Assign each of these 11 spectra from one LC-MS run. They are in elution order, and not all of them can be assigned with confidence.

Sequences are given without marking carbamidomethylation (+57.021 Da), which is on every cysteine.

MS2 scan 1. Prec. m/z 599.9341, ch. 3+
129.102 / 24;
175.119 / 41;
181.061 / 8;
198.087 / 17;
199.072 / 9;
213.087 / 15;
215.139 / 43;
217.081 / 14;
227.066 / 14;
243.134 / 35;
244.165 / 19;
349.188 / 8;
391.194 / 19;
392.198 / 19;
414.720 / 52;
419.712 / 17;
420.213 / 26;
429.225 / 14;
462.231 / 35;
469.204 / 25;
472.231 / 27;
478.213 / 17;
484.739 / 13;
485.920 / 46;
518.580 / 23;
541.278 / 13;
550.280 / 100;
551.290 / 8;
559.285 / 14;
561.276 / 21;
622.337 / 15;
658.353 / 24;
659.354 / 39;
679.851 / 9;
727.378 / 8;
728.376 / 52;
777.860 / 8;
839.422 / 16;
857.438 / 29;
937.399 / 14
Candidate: EDPDKYRS(ph)TGSLHGR (0.60); or EDPDKYRSTGS(ph)LHGR (0.20); or EDPDKYRST(ph)GSLHGR (0.05)
The peaks do not settle the modification site.
Protein match: Major facilitator superfamily (MFS) profile domain-containing protein (mct-6, O17328)
Observed mass: 1796.780 Da
Fragment ions for the first candidate: [(175.119, "y1"), (727.378, "y7"), (518.580, "y13^3"), (622.337, "y11-H3PO4^2"), (679.851, "y12-H3PO4^2"), (728.376, "y13-H3PO4^2"), (227.066, "b2-H2O"), (217.081, "a2")]

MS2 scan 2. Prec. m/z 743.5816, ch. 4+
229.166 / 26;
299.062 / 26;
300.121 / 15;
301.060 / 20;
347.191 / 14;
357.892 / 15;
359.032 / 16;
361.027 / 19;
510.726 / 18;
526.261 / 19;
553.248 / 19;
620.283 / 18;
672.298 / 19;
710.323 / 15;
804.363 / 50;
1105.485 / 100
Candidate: KPRAS(ph)VDGEESQSTDAKPQEMSADAEK (0.85)
Monoisotopic mass: 2970.2914 Da
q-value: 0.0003
Protein match: CSD domain-containing protein (cey-2, P91306)
Observed mass: 2970.297 Da
Residues the ladder does not order: K1-S5, V6-E9, E10-Q12, S13-T14, D15-K17, P18-D24, A25-K27
Fragment ions: [(347.191, "y3"), (1105.485, "y10"), (553.248, "y10^2"), (710.323, "y13^2"), (804.363, "y15^2"), (620.283, "b5"), (510.726, "b9^2"), (526.261, "b10-H3PO4^2")]

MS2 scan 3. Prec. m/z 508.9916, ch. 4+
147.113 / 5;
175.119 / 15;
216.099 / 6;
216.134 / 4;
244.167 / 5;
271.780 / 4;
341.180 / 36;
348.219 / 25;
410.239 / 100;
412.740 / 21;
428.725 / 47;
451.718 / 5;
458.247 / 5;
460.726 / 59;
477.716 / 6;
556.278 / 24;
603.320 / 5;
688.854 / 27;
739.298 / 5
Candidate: TNSKQPS(ph)VDGDEPPAVRR (0.75); or TNS(ph)KQPSVDGDEPPAVRR (0.10)
The peaks do not settle the modification site.
Observed mass: 2031.937 Da
Fragment ions for the first candidate: [(175.119, "y1"), (348.219, "y6^2"), (412.740, "y7^2"), (556.278, "y10^2"), (216.099, "b2"), (688.854, "y13-H3PO4^2")]

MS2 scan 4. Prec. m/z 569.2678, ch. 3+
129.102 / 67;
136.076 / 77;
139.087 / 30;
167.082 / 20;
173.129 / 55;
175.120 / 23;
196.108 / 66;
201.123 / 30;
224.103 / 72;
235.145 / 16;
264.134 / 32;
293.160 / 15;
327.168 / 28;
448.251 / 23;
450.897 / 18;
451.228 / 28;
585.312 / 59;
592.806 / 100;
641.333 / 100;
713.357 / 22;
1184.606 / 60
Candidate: ISGS(ph)PPGSSGTIHATTR (0.50); or IS(ph)GSPPGSSGTIHATTR (0.40)
The peaks do not settle the modification site.
Protein match: Ephrin receptor 1 (vab-1, O61460)
Observed mass: 1704.782 Da
Fragment ions for the first candidate: [(175.120, "y1"), (448.251, "y4"), (585.312, "y5"), (293.160, "y5^2"), (1184.606, "y12"), (592.806, "y12^2"), (641.333, "y13^2"), (201.123, "b2"), (327.168, "b4-H3PO4"), (173.129, "a2")]

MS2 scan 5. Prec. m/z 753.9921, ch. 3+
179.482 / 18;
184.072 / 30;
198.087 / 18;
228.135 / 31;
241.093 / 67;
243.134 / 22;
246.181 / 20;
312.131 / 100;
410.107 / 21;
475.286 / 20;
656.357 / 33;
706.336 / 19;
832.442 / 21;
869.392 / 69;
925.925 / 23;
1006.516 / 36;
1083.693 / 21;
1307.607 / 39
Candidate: NS(ph)GAIEETADGESSAQSAAEKK (0.90)
Monoisotopic mass: 2258.9540 Da
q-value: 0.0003
Protein match: Protein unc-33 (unc-33, Q01630)
Observed mass: 2258.954 Da
Residues the ladder does not order: N1-A4, E6-A9, D10-E12, S13-A18, A19-K22
Fragment ions: [(475.286, "y4"), (1006.516, "y10"), (1307.607, "y13"), (869.392, "y17^2"), (925.925, "y18^2"), (410.107, "b4"), (184.072, "b2-H3PO4"), (241.093, "b3-H3PO4"), (312.131, "b4-H3PO4"), (243.134, "internal-IE")]

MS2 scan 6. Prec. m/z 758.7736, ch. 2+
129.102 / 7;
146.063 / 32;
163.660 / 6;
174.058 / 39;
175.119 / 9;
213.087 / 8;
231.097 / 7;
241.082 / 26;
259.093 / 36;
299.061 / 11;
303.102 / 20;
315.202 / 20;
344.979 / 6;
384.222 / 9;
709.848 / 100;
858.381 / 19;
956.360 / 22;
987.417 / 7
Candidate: (ac)-MEEETDEES(ph)PAK (0.98)
Monoisotopic mass: 1515.5324 Da
Protein match: Anion exchange protein (abts-1, B3WFV9)
Observed mass: 1515.533 Da
Residues the ladder does not order: T5-S9, P10-K12
Fragment ions: [(315.202, "y3"), (956.360, "y8"), (174.058, "b1"), (303.102, "b2"), (129.102, "y1-H2O"), (384.222, "y4-H3PO4"), (858.381, "y8-H3PO4"), (987.417, "y9-H3PO4"), (146.063, "a1"), (213.087, "internal-ET-H2O"), (231.097, "internal-ET"), (241.082, "internal-EE-H2O"), (259.093, "internal-EE")]

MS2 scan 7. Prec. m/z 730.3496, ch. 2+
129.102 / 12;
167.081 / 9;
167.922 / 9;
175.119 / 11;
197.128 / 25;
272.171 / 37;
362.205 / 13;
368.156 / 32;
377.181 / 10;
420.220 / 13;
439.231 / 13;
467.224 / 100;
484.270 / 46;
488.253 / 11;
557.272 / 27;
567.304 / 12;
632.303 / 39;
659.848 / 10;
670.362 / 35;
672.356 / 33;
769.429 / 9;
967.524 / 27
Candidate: (pyro)-QVTT(ph)PTVLHTGSR (0.85); or (pyro)-QVT(ph)TPTVLHTGSR (0.10)
The peaks do not settle the modification site.
Monoisotopic mass: 1458.6868 Da
Protein match: Kinesin-like protein unc-104 (unc-104, P23678)
Observed mass: 1458.685 Da
Residues the ladder does not order: Q1-T4, P5-T6, T10-S12
Fragment ions for the first candidate: [(175.119, "y1"), (420.220, "y4"), (557.272, "y5"), (670.362, "y6"), (769.429, "y7"), (967.524, "y9"), (484.270, "y9^2")]

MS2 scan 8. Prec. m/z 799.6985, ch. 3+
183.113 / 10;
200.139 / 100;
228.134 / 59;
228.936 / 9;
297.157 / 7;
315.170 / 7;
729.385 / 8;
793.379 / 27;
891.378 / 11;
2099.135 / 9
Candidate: NLSTTVSSLPNHADS(ph)PVSTSM(ox)R (0.50)
Observed mass: 2396.074 Da
Fragment ions: [(793.379, "y7"), (891.378, "y16^2"), (228.134, "b2"), (315.170, "b3"), (729.385, "y7-CH4SO"), (297.157, "b3-H2O"), (200.139, "a2")]

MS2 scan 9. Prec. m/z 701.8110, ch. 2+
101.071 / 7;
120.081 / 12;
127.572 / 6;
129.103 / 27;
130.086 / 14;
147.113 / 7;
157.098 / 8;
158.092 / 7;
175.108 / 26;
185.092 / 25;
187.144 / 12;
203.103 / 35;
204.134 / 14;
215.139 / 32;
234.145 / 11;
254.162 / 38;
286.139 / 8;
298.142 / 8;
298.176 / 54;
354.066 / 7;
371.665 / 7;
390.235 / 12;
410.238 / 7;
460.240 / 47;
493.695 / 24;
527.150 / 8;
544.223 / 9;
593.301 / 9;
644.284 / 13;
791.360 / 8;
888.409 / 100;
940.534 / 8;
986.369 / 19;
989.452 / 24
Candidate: TTLTPFS(ph)DPESK (0.99)
Monoisotopic mass: 1401.6065 Da
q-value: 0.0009
Protein match: Serine/threonine-protein kinase spk-1 (spk-1, Q03563)
Observed mass: 1401.607 Da
Residues the ladder does not order: P5-D8, P9-E10
Fragment ions: [(147.113, "y1"), (234.145, "y2"), (460.240, "y4"), (493.695, "y8^2"), (544.223, "y9^2"), (203.103, "b2"), (129.103, "y1-H2O"), (130.086, "y1-NH3"), (644.284, "y6-H3PO4"), (791.360, "y7-H3PO4"), (888.409, "y8-H3PO4"), (989.452, "y9-H3PO4"), (185.092, "b2-H2O"), (298.176, "b3-H2O"), (175.108, "a2"), (187.144, "internal-TL-CO"), (215.139, "internal-TL"), (120.081, "imm(F)")]

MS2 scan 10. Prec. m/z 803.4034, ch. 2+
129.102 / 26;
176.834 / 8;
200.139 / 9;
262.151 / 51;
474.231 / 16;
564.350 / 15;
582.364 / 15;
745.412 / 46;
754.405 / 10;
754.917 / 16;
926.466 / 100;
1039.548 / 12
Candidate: KAS(ph)SLLPNIQPDSR (0.55); or KASS(ph)LLPNIQPDSR (0.35)
The peaks do not settle the modification site.
Protein match: RAVE complex protein Rav1 C-terminal domain-containing protein (rbc-1, A0A4V0IKJ4)
Observed mass: 1604.792 Da
Fragment ions for the first candidate: [(262.151, "y2"), (474.231, "y4"), (926.466, "y8"), (1039.548, "y9"), (200.139, "b2"), (582.364, "b6-H3PO4")]

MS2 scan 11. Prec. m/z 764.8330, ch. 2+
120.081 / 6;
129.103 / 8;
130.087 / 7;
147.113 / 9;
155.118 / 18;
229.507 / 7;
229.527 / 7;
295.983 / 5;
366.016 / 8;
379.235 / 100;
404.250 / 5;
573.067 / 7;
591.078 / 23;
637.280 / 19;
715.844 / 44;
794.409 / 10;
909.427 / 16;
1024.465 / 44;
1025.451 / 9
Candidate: (pyro)-QLS(ph)IDDFENKEK (0.90)
Monoisotopic mass: 1527.6494 Da
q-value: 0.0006
Protein match: Flocculation protein FLO11 (tsct-2, A0A7R9SUI8)
Observed mass: 1527.651 Da
Residues the ladder does not order: Q1-I4, F7-N9, K10-E11
Fragment ions: [(147.113, "y1"), (404.250, "y3"), (794.409, "y6"), (909.427, "y7"), (1024.465, "y8"), (129.103, "y1-H2O"), (130.087, "y1-NH3"), (637.280, "b6-H3PO4"), (715.844, "p-H3PO4^2"), (120.081, "imm(F)")]

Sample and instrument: Organism(s): Caenorhabditis elegans. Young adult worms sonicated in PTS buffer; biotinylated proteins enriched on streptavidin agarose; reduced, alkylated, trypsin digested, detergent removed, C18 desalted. Proteins were subjected to digestion with trypsin. Fragment spectra were generated by HCD and measured on Q Exactive HF.